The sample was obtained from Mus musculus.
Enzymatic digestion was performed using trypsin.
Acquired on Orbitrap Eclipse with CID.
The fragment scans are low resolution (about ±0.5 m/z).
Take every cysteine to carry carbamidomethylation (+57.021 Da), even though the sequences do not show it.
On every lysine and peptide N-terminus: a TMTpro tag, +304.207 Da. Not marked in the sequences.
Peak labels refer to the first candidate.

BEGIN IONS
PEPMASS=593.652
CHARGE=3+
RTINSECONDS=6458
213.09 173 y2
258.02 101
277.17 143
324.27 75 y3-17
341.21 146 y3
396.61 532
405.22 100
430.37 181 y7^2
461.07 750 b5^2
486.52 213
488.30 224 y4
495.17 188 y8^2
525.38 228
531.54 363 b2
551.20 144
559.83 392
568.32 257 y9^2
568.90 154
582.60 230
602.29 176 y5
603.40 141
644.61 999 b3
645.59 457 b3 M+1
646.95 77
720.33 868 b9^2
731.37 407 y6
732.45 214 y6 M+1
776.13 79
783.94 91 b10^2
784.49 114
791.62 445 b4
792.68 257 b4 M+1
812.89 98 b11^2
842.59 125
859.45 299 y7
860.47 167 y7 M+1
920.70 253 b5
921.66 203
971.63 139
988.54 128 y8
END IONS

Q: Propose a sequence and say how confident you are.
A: IIIFEQENFQGH
P(correct): 0.99

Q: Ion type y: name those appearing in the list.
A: y2, y3, y4, y5, y6, y7, y8 and y9.

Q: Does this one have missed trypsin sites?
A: None.